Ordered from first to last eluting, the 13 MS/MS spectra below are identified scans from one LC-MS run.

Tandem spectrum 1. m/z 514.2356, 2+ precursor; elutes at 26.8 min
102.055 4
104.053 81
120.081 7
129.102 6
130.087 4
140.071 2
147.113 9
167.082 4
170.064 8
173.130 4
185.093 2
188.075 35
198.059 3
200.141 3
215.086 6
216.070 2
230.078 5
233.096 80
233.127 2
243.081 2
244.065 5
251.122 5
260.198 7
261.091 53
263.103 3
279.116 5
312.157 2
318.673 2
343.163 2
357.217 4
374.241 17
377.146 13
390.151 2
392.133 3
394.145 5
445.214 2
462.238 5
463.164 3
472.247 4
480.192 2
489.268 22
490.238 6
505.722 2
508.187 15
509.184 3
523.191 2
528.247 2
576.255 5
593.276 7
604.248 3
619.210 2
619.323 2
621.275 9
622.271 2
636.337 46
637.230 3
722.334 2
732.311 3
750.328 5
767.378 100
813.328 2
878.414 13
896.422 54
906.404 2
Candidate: MEMFDNIK - near certain
What each peak is: y1 147.113; y2 260.198; y3 374.241; y4 489.268; y5 636.337; y5^2+ 318.673; y6 767.378; y7 896.422; b2 261.091; b3 392.133; y1-18 129.102; y1-17 130.087; y3-17 357.217; y4-17 472.247; y7-18 878.414; b2-18 243.081; a2 233.096; precursor-17^2+ 505.722; int. DN 230.078; int. MF-28 251.122; int. FD 263.103; int. MF 279.116; int. DNI 343.163; int. FDN 377.146; int. MFD 394.145; int. MFDN 508.187; int. EMFD 523.191; E immonium 102.055; M immonium 104.053; F immonium 120.081

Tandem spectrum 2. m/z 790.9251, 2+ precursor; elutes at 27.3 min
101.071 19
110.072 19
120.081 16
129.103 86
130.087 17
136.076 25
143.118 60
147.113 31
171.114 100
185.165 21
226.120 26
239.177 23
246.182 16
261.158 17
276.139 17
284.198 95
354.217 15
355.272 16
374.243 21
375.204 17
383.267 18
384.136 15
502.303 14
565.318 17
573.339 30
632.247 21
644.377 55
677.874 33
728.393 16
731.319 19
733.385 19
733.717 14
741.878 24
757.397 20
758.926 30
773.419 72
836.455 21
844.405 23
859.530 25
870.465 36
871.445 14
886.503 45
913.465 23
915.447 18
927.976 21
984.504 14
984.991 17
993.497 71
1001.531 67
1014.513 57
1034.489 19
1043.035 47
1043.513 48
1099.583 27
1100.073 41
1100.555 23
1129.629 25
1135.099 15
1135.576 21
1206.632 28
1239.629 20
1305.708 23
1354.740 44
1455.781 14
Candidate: M[+15.9949]KVEQISVFLENK - very likely
What each peak is: y1 147.113; y2 261.158; y7 836.455; y10 1206.632; y11 1305.708; b2 276.139; b3 375.204; y1-18 129.103; y1-17 130.087; precursor-64^2+ 758.926; Q immonium 101.071; F immonium 120.081
Likely also present: VALVMDHFTPQKDIEAAQQVK, 3+, precursor 790.09. Ions: b2 171.114; y2 246.182; b3 284.198; y3 374.243; b4 383.267; y4 502.303; y5 573.339; y6 644.377; y7 773.419; y8 886.503; b8 913.465; y9 1001.531; b9 1014.513; y10 1129.629; b11 1239.629; y12 1354.740; y13 1455.781

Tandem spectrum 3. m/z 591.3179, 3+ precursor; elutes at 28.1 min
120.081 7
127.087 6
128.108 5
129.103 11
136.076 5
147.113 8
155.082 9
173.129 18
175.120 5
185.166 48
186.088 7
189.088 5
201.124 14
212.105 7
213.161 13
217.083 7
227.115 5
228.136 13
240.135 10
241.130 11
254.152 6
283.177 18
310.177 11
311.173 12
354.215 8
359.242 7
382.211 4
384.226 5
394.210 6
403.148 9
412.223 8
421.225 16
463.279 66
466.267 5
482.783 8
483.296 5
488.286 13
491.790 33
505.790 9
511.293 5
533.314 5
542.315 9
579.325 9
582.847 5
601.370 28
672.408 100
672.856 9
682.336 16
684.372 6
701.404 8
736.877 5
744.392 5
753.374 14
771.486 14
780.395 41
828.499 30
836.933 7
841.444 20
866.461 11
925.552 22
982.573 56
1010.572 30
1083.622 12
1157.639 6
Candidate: VLSEGEFPTKFAGVYK - near certain
What each peak is: y1 147.113; y2 310.177; y4 466.267; y6 684.372; y9 1010.572; y9^2+ 505.790; y10 1157.639; y10^2+ 579.325; y13^2+ 736.877; y14^2+ 780.395; y15^2+ 836.933; b2 213.161; y1-18 129.103; a2 185.166; int. AGV 228.136; int. SEGE 403.148; F immonium 120.081; Y immonium 136.076
Likely also present: VTGPGVALELAR, 2+, precursor 591.85. Ions: y1 175.120; b2 201.124; y3 359.242; b5 412.223; y4 488.286; y5 601.370; y6 672.408; y8 828.499; y9 925.552; y10 982.573; y11 1083.622

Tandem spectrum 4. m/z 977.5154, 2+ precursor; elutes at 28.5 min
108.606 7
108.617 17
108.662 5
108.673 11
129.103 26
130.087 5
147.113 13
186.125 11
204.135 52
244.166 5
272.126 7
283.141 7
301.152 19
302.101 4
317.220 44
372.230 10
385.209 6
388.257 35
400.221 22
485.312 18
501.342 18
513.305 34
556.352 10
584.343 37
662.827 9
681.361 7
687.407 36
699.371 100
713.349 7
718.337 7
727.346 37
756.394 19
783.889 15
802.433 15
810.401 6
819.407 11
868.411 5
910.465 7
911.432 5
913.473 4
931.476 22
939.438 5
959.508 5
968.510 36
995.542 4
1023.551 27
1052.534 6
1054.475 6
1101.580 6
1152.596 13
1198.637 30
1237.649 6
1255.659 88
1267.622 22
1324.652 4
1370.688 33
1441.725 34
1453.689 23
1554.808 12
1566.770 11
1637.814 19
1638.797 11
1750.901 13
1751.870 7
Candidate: KGDVLADGPGIEDGELALGK - near certain
What each peak is: y1 147.113; y2 204.135; y3 317.220; y4 388.257; y5 501.342; y7 687.407; y8 802.433; y9 931.476; y11 1101.580; y12 1198.637; y13 1255.659; y14 1370.688; y15 1441.725; y16 1554.808; y19^2+ 913.473; b2 186.125; b3 301.152; b4 400.221; b5 513.305; b6 584.343; b7 699.371; b8 756.394; b10 910.465; b11 1023.551; b12 1152.596; b13 1267.622; b14 1324.652; b14^2+ 662.827; b15 1453.689; b15^2+ 727.346; b16 1566.770; b16^2+ 783.889; b17 1637.814; b17^2+ 819.407; b18 1750.901; y1-18 129.103; y1-17 130.087; y13-18 1237.649; y18-17 1751.870; b3-18 283.141; b7-18 681.361; b15-18^2+ 718.337; b17-18^2+ 810.401; a5 485.312; a6 556.352; precursor-18^2+ 968.510; int. GDV 272.126; int. EDG 302.101; int. GDVL 385.209

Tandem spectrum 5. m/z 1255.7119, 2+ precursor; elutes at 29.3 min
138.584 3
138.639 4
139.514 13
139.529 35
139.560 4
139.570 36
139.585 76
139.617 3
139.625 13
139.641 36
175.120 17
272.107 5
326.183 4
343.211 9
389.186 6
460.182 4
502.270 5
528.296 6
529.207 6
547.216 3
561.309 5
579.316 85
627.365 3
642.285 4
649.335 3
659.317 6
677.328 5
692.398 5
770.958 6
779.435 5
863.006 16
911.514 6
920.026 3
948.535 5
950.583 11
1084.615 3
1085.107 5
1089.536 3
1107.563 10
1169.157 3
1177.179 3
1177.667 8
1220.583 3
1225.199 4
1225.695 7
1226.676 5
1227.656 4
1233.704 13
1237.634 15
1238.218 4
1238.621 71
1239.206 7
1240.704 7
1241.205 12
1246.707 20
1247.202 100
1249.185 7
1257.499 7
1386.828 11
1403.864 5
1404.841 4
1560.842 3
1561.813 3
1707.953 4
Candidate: GTMVLLGNPSHPSLRPILVGQPAR - near certain
What each peak is: y1 175.120; y3 343.211; y5 528.296; y6 627.365; y9 950.583; y13 1403.864; y14^2+ 770.958; y16^2+ 863.006; y17^2+ 920.026; y18^2+ 948.535; b4 389.186; b5 502.270; b11 1107.563; b15 1560.842; b21^2+ 1084.615; y3-17 326.183; y13-17 1386.828; y16-17 1707.953; y17-17^2+ 911.514; b3-18 272.107; b11-18 1089.536; precursor-18^2+ 1246.707; precursor-17^2+ 1247.202

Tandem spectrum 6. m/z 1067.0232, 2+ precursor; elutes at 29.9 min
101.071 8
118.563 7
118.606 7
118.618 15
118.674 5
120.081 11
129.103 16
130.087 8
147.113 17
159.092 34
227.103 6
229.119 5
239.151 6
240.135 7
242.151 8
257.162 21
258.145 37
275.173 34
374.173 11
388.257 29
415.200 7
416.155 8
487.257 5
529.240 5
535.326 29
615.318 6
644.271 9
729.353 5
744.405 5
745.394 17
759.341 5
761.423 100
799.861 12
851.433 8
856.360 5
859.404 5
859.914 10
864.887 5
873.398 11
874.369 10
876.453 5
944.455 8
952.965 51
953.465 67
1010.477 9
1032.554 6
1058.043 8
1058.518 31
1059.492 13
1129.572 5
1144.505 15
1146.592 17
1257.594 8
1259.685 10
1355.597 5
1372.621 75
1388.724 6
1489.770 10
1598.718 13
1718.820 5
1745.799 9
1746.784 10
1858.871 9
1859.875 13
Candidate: IDWNDTEINRDPEFLQK - near certain
What each peak is: y1 147.113; y2 275.173; y3 388.257; y4 535.326; y6 761.423; y7 876.453; y8 1032.554; y9 1146.592; y10 1259.685; y11 1388.724; y12 1489.770; y12^2+ 745.394; y15^2+ 952.965; y16^2+ 1010.477; b2 229.119; b3 415.200; b4 529.240; b5 644.271; b7 874.369; b10 1257.594; b11 1372.621; b13 1598.718; b13^2+ 799.861; b14 1745.799; b14^2+ 873.398; b15 1858.871; y1-18 129.103; y1-17 130.087; y2-18 257.162; y2-17 258.145; y6-17 744.405; y9-17 1129.572; y15-17^2+ 944.455; b7-18 856.360; b11-17 1355.597; b14-17^2+ 864.887; precursor-17^2+ 1058.518; int. PE 227.103; int. LQ 242.151; int. PEF 374.173; int. PEFL 487.257; int. PEFLQ 615.318; Q immonium 101.071; F immonium 120.081; W immonium 159.092; y15^2+ 13C 953.465; b15 13C 1859.875

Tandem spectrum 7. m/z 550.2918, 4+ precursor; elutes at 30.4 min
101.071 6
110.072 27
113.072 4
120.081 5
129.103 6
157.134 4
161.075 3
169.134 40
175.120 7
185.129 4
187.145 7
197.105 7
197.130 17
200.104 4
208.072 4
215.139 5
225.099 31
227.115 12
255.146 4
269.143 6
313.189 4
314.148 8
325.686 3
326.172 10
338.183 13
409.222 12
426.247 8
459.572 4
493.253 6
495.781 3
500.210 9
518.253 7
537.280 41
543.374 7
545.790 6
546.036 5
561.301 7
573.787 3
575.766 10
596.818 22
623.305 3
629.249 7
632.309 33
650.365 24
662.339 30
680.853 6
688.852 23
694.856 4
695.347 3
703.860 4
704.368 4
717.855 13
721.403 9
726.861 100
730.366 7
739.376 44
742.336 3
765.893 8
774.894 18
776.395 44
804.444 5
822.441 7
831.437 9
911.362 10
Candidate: SHLAQLATLLDRHLEGESHA - near certain
What each peak is: y2 227.115; y3 314.148; y5 500.210; y6 629.249; y7 742.336; y9^2+ 518.253; y10^2+ 575.766; y11^2+ 632.309; y12^2+ 688.852; y12^3+ 459.572; y13^2+ 739.376; y13^3+ 493.253; y14^2+ 774.894; y15^2+ 831.437; y19^3+ 704.368; b2 225.099; b3 338.183; b4 409.222; b5 537.280; b5^2+ 269.143; b6 650.365; b6^2+ 325.686; b7 721.403; y11-18^2+ 623.305; y13-18^2+ 730.366; y14-18^2+ 765.893; b8-18 804.444; a2 197.105; precursor-18^4+ 545.790; precursor-17^4+ 546.036; int. LA-28 157.134; int. LA 185.129; int. TL-28 187.145; int. TL-18 197.130; int. AQ 200.104; int. TL 215.139; int. LAQ 313.189; Q immonium 101.071; H immonium 110.072

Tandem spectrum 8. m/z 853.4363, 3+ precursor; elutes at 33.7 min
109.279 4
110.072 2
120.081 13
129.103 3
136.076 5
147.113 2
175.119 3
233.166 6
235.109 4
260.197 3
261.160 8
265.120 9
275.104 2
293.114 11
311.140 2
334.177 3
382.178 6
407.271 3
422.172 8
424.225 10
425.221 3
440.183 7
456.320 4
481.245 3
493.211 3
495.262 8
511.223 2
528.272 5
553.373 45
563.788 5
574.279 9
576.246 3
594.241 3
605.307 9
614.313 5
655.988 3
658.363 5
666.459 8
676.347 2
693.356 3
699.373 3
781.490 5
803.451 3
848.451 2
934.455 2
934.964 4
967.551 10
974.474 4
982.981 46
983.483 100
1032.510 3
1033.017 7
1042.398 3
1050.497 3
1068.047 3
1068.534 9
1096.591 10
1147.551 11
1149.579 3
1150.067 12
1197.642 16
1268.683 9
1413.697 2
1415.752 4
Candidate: LFYAVPSFQNPSGITYDEPTRR - very likely
What each peak is: y1 175.119; y5 658.363; y16^2+ 934.455; y17^2+ 982.981; y18^2+ 1032.510; y19^2+ 1068.047; y20^2+ 1149.579; b2 261.160; b3 424.225; b4 495.262; y17-17^2+ 974.474; a2 233.166; int. YAV 334.177; int. FYA 382.178; int. FYAV 481.245; F immonium 120.081; Y immonium 136.076; y16^2+ 13C 934.964; y17^2+ 13C 983.483; y18^2+ 13C 1033.017
Likely also present: EYFATEDADIPPVLK, 2+, precursor 854.43. Ions: y1 147.113; y2 260.197; b2 293.114; b3 440.183; y4 456.320; b4 511.223; y5 553.373; y6 666.459; y7 781.490; y9 967.551; b9 1042.398; y10 1096.591; y11 1197.642; y12 1268.683; y13 1415.752

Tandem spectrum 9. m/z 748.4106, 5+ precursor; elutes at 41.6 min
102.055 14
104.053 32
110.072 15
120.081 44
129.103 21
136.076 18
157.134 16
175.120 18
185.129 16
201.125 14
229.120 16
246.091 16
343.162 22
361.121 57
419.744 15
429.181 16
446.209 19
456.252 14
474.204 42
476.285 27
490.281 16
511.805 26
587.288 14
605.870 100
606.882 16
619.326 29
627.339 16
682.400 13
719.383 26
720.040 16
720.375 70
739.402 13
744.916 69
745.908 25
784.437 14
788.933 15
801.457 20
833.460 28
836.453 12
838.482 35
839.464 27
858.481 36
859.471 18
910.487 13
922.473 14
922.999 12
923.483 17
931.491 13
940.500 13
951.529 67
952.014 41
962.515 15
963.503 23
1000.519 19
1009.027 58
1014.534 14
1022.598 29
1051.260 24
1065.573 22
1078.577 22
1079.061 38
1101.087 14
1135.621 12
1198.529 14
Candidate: MNDLIPISRVEGVIALDGENIYDPKVDVVELRR - very likely
What each peak is: y1 175.120; y10^2+ 605.870; y12^2+ 744.916; y13^2+ 801.457; y14^2+ 858.481; y15^2+ 922.999; y17^2+ 1009.027; y18^2+ 1065.573; y19^2+ 1101.087; b2 246.091; b3 361.121; b4 474.204; b5 587.288; y17-17^2+ 1000.519; b17-17^2+ 910.487; a4 446.209; int. NDL 343.162; E immonium 102.055; M immonium 104.053; Y immonium 136.076

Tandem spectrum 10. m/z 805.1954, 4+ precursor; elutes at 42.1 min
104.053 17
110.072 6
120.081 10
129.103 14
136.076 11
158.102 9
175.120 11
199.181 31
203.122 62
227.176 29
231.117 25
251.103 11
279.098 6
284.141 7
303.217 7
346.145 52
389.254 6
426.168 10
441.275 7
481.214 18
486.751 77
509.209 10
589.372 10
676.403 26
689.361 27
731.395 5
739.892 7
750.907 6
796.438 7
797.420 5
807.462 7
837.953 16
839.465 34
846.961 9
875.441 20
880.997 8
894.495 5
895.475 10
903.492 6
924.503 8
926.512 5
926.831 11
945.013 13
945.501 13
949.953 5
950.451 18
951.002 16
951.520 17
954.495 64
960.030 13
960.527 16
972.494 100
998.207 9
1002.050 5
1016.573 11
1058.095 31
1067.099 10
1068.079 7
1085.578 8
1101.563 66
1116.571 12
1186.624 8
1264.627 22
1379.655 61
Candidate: LLVDPELERGHLQLFSALTIPWGEAEKR - near certain
What each peak is: y1 175.120; y2 303.217; y6 689.361; y7 875.441; y8 972.494; y8^2+ 486.751; y9 1085.578; y10 1186.624; y24^3+ 926.512; b2 227.176; b4 441.275; b13^2+ 750.907; b14^2+ 807.462; b15^2+ 880.997; b16^2+ 924.503; b17^2+ 960.030; b18^2+ 1016.573; b19^2+ 1067.099; y8-18 954.495; y19-18^2+ 1068.079; b17-17^2+ 951.520; b19-18^2+ 1058.095; a2 199.181; int. PW 284.141; H immonium 110.072; F immonium 120.081; b17^2+ 13C 960.527
Likely also present: MVDYFDYSSLLTR, 2+, precursor 805.39. Ions: b2 231.117; b3 346.145; y3 389.254; b4 509.209; y5 589.372; y6 676.403; y7 839.465; y9 1101.563; y10 1264.627; y11 1379.655

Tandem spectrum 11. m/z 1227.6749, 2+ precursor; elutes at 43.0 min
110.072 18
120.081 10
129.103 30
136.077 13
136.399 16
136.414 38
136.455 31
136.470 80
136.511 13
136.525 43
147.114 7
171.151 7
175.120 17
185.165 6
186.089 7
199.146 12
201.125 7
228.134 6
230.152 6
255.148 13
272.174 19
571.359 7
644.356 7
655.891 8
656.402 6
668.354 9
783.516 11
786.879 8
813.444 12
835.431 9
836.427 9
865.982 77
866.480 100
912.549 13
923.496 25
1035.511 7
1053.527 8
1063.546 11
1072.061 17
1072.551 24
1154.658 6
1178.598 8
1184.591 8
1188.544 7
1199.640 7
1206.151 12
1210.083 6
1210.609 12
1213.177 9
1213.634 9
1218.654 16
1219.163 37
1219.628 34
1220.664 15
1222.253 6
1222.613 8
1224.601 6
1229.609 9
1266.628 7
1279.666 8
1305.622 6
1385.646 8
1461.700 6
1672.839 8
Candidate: VVIPAEDAYGERLEELVISVPR - near certain
What each peak is: y1 175.120; y2 272.174; y5 571.359; y7 783.516; y8 912.549; y11^2+ 655.891; y15^2+ 865.982; y16^2+ 923.496; y19^2+ 1072.061; b2 199.146; b15^2+ 836.427; y2-17 255.148; y19-17^2+ 1063.546; a2 171.151; precursor-18^2+ 1218.654; precursor-17^2+ 1219.163; Y immonium 136.077; y15^2+ 13C 866.480

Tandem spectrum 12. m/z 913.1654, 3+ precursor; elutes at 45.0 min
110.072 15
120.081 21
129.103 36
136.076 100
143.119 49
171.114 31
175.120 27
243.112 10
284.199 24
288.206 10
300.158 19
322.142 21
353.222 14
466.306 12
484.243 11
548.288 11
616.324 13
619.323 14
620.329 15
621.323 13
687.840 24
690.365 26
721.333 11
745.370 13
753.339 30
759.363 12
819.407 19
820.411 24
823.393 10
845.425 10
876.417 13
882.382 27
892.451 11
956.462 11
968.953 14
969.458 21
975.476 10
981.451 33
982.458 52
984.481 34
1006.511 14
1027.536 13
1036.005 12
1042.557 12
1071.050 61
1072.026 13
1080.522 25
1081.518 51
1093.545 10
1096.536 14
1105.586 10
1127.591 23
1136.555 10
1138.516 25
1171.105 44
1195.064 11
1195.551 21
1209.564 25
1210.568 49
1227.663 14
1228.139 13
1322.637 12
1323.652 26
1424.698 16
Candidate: IGLLSIGEEEGKGNTLVKEAYELFK - very likely
What each peak is: y19^2+ 1071.050; y20^2+ 1127.591; y21^2+ 1171.105; b2 171.114; b3 284.199; y1-18 129.103; b5-18 466.306; b14-18^2+ 690.365; a2 143.119; F immonium 120.081; Y immonium 136.076
Likely also present: GLETTLEVVEGMQFDR, 2+, precursor 912.45. Ions: y1 175.120; b3 300.158; y6 753.339; y7 882.382; y8 981.451; y9 1080.522; y10 1209.564

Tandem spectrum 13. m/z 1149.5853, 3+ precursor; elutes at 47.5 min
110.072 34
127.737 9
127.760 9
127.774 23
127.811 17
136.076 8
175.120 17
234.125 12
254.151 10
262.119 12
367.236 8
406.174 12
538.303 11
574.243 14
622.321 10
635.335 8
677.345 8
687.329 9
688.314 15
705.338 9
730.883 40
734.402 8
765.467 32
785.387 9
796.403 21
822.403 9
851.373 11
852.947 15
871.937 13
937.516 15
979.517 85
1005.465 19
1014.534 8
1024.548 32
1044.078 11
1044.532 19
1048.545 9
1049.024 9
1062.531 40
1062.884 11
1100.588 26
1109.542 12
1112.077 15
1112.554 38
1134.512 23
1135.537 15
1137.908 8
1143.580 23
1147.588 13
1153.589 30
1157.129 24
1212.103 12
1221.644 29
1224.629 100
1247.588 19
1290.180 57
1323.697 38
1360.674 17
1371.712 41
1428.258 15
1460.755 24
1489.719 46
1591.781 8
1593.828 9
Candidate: NFGSWLYHEILEPGVLMHVAESGDKVYTVR - near certain
What each peak is: y1 175.120; y4 538.303; y6 765.467; y8 937.516; y9 1024.548; y10 1153.589; y11 1224.629; y12 1323.697; y13 1460.755; y13^2+ 730.883; y14 1591.781; y14^2+ 796.403; y15^2+ 852.947; y18^2+ 979.517; y20^2+ 1100.588; y21^2+ 1157.129; y22^2+ 1221.644; y23^2+ 1290.180; y24^2+ 1371.712; y25^2+ 1428.258; b2 262.119; b4 406.174; b6 705.338; b8 1005.465; b9 1134.512; b10 1247.588; b11 1360.674; b12 1489.719; b14^2+ 822.403; b15^2+ 871.937; b18^2+ 1062.531; b19^2+ 1112.077; b20^2+ 1147.588; b21^2+ 1212.103; b5-18 574.243; b6-18 687.329; b6-17 688.314; b7-17 851.373; b13-17^2+ 785.387; a2 234.125; a6 677.345; precursor-18^3+ 1143.580; int. PGV 254.151; int. PGVL 367.236; int. PGVLMH 635.335; H immonium 110.072; Y immonium 136.076

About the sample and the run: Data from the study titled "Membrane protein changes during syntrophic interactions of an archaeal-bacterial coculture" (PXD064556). Organisms in this study: Nitratidesulfovibrio vulgaris str. Hildenborough and Methanococcus maripaludis S2. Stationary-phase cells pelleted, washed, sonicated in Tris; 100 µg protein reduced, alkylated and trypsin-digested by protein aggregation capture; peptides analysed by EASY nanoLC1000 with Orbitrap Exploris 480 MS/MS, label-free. Enzymatic digestion was performed using trypsin. Instrument = Orbitrap Exploris 480; fragmentation = HCD.